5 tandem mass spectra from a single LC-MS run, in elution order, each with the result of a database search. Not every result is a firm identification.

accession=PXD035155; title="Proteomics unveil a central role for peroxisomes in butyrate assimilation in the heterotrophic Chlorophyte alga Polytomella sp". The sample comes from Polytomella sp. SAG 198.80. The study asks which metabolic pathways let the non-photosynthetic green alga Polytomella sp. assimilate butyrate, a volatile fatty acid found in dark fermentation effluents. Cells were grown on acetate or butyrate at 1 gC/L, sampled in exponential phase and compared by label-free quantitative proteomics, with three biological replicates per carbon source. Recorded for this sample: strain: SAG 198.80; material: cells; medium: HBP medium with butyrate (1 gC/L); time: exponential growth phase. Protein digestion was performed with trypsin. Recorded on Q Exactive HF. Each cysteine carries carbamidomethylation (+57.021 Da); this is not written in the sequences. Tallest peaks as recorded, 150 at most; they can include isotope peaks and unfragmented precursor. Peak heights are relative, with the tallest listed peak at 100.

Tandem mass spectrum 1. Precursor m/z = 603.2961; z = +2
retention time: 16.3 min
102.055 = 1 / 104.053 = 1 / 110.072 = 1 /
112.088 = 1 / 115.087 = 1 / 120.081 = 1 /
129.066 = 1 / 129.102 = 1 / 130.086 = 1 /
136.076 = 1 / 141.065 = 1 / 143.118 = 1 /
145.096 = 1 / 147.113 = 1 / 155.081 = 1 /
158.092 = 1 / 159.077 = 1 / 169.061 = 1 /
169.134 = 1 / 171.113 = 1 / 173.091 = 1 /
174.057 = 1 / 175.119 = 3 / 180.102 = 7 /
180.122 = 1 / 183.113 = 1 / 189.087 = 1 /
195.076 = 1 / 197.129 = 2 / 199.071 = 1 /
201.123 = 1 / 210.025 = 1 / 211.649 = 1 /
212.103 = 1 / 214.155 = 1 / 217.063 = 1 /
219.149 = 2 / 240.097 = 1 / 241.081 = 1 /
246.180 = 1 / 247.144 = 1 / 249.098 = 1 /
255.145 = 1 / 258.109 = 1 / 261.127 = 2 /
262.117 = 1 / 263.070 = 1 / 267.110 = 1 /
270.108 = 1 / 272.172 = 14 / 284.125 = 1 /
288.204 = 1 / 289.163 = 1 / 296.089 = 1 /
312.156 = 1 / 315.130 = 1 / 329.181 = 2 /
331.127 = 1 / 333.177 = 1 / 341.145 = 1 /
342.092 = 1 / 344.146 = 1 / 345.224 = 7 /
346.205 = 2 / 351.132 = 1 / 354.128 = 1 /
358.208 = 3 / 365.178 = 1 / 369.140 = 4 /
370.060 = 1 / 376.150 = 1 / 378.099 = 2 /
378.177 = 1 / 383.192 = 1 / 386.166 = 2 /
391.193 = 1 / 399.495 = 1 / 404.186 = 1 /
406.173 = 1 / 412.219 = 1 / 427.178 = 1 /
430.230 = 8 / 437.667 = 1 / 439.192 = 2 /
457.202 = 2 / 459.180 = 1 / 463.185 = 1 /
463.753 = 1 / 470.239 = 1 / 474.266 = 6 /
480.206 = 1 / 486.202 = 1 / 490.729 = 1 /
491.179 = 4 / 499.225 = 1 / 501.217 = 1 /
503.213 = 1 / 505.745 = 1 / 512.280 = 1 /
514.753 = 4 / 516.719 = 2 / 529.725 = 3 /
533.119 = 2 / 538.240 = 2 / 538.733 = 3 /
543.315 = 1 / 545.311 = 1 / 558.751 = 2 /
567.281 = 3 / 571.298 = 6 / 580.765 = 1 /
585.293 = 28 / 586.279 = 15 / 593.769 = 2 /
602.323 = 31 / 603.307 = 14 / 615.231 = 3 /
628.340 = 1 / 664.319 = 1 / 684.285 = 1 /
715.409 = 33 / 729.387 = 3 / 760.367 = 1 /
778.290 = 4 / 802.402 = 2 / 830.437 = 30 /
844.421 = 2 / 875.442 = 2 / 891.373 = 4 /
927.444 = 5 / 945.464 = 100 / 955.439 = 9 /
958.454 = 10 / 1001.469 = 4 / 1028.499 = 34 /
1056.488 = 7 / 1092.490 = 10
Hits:
1. IM(+15.99)DVEIMNPK 80%
Precursor neutral mass: 1204.578 Da
Matched peaks:
- 102.06: imm E
- 104.05: imm M
- 129.10: y1-H2O+
- 130.09: y1-NH3+
- 147.11: y1+
- 197.13: b2-CH4SO+
- 261.13: b2+
- 312.16: b3-CH4SO+
- 358.21: y3+
- 376.15: b3+
- 457.20: b4-H2O+
- 491.18: int(M(+15.99)DVE)
- 538.24: y9-NH3++
- 571.30: p-CH4SO++
- 585.29: y5-NH3+
- 830.44: y7+
- 927.44: y8-H2O+
- 945.46: y8+
- 1028.50: y9-CH4SO+
- 1092.49: y9+

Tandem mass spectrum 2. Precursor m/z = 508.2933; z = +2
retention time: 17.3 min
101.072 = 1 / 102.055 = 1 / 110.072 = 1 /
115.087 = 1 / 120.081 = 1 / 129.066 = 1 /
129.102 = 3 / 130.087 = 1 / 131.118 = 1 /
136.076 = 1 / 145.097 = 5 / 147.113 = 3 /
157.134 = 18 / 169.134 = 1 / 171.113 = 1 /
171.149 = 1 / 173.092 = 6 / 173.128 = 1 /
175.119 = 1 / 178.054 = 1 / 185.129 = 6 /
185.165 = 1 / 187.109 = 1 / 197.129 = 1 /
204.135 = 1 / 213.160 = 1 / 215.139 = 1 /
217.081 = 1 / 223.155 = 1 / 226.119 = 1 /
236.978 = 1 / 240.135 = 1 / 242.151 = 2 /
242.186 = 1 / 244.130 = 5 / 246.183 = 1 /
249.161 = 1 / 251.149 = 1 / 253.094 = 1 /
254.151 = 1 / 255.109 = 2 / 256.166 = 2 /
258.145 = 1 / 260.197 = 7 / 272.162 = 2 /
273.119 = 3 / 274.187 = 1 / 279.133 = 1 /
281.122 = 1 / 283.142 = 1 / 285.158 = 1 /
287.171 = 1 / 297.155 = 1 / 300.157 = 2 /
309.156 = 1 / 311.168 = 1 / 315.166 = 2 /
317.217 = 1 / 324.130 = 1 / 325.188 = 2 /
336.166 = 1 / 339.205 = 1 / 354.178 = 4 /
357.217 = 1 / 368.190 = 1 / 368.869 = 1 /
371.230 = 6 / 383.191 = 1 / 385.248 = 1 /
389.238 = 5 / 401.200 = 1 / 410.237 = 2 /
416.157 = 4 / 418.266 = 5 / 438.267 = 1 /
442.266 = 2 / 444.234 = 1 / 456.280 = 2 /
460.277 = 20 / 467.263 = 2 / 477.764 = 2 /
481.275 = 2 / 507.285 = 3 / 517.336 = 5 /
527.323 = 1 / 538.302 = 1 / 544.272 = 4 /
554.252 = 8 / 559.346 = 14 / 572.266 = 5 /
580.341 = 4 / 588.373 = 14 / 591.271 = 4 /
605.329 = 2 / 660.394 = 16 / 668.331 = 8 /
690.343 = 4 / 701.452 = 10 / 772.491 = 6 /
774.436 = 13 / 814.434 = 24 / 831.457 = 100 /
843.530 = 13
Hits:
1. ALGNTVAELK 99%
Precursor mass error: +1.1 ppm
Share of listed intensity explained: 61%
Source protein: Isochorismatase-like domain-containing protein (PPAR00522_LOCUS15219, A0A7S0V9V2)
Position in protein: 65-74
Precursor neutral mass: 1014.572 Da
Order taken from the database: A1-L2
Matched peaks:
- 102.06: imm E
- 129.10: y1-H2O+
- 130.09: y1-NH3+
- 147.11: y1+
- 157.13: a2+
- 171.11: int(LG)
- 185.13: b2+
- 242.15: b3+
- 242.19: y2-H2O+
- 254.15: int(TVA-H2O)
- 255.11: int(GNT-H2O)
- 260.20: y2+
- 272.16: int(TVA)
- 273.12: int(GNT)
- 285.16: int(LGN)
- 297.16: int(NTV-H2O)
- 300.16: int(VAE)
- 315.17: int(NTV)
- 371.23: y3-H2O+
- 389.24: y3+
- 401.20: int(TVAE)
- 442.27: y4-H2O+
- 460.28: y4+
- 538.30: b6-H2O+
- 559.35: y5+
- 660.39: y6+
- 774.44: y7+
- 814.43: y8-NH3+
- 831.46: y8+

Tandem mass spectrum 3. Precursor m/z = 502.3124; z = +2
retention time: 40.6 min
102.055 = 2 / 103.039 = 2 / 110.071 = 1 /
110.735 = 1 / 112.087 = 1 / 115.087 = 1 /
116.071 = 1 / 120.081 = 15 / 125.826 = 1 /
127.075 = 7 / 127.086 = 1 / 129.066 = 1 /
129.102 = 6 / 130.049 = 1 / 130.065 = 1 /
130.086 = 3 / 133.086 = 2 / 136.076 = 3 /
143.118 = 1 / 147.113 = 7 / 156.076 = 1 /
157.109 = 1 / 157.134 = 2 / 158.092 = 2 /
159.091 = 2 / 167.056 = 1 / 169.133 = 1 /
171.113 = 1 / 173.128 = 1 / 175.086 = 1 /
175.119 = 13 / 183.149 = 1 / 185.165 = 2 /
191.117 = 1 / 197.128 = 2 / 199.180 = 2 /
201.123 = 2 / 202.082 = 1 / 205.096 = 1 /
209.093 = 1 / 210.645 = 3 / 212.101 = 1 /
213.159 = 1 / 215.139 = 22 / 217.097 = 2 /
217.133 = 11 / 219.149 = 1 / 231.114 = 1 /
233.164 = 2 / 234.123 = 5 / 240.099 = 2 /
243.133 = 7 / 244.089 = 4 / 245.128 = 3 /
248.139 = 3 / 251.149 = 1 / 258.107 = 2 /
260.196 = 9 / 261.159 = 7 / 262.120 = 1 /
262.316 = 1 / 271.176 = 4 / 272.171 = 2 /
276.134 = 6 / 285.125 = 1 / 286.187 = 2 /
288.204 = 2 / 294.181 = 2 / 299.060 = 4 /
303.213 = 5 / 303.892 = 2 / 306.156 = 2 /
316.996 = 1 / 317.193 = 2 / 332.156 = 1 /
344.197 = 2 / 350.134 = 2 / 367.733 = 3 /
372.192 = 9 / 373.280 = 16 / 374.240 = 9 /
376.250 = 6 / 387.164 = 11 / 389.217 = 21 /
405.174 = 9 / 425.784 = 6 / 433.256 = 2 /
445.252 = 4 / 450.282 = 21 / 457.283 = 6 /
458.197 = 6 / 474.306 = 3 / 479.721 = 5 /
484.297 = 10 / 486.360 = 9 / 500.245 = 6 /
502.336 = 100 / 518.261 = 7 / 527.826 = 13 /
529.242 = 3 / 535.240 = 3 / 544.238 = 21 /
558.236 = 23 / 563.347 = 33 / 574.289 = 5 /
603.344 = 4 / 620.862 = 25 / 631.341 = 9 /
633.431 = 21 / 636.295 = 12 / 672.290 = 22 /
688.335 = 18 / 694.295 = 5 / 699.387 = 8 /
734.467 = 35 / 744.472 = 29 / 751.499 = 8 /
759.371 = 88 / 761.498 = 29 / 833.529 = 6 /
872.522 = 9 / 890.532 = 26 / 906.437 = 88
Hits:
1. LEQFLLLK 99%
Precursor mass error: -1.1 ppm
Share of listed intensity explained: 27%
Precursor neutral mass: 1002.610 Da
Order taken from the database: none
Matched peaks:
- 102.06: imm E
- 120.08: imm F
- 129.10: y1-H2O+
- 130.09: y1-NH3+
- 147.11: y1+
- 215.14: a2+
- 243.13: b2+
- 260.20: y2+
- 373.28: y3+
- 374.24: int(FLL)
- 387.16: int(EQF-H2O)
- 389.22: int(QFL)
- 405.17: int(EQF)
- 486.36: y4+
- 500.25: b4-H2O+
- 518.26: b4+
- 631.34: b5+
- 633.43: y5+
- 744.47: y6-NH3+
- 761.50: y6+
- 872.52: y7-H2O+
- 890.53: y7+

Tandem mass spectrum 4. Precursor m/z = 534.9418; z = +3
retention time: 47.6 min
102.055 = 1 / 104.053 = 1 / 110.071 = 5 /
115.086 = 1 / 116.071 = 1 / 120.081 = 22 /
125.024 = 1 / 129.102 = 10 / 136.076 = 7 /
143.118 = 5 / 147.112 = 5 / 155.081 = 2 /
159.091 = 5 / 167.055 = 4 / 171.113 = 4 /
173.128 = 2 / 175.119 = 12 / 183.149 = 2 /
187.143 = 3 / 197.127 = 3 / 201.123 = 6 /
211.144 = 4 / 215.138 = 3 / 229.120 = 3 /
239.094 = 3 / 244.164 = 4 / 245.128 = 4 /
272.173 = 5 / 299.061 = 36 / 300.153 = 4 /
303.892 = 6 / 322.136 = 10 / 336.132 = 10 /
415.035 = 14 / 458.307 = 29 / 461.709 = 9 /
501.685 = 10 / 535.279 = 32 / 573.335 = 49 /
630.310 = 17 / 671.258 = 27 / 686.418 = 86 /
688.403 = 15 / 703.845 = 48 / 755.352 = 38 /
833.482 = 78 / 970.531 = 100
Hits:
1. VPFCEHFLDALVR 99%
Precursor mass error: +0.7 ppm
Share of listed intensity explained: 65%
Source protein: Nudix hydrolase domain-containing protein (PPAR00522_LOCUS17826, A0A7S0VFH7)
Position in protein: 188-200
Precursor neutral mass: 1601.804 Da
Order taken from the database: V1-P2, C4-E5, A10-V12
Matched peaks:
- 102.06: imm E
- 110.07: imm H
- 120.08: imm F
- 175.12: y1+
- 197.13: b2+
- 245.13: int(PF)
- 300.15: int(LDA)
- 458.31: y4+
- 573.34: y5+
- 630.31: y10++
- 671.26: int(PFCEH)
- 686.42: y6+
- 703.85: y11++
- 833.48: y7+
- 970.53: y8+

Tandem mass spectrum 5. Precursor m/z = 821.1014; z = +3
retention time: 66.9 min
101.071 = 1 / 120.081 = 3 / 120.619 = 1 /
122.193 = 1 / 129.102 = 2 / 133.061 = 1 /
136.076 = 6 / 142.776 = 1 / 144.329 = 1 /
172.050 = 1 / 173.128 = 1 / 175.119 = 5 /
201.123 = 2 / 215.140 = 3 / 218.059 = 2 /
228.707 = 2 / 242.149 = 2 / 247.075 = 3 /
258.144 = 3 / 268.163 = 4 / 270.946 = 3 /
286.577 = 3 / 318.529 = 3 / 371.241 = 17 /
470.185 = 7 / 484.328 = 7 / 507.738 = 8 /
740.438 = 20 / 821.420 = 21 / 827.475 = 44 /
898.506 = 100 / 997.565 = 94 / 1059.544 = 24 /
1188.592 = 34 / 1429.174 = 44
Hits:
1. MDMGGAATVLALGYLVASQQLPVR 90%
Precursor mass error: -1.8 ppm
Share of listed intensity explained: 72%
Source protein: Cytosol aminopeptidase domain-containing protein (PPAR00522_LOCUS12525, A0A7S0V3D5)
Position in protein: 424-447
Precursor neutral mass: 2460.282 Da
Order taken from the database: M1-D2, M3-G13, Y14-L15, P22-V23
Matched peaks:
- 101.07: imm Q
- 136.08: imm Y
- 173.13: int(TV-CO)
- 175.12: y1+
- 201.12: int(TV)
- 242.15: int(QL)
- 247.08: b2+
- 258.14: int(VAS)
- 371.24: y3+
- 484.33: y4+
- 740.44: y6+
- 827.48: y7+
- 898.51: y8+
- 997.57: y9+
- 1188.59: b13+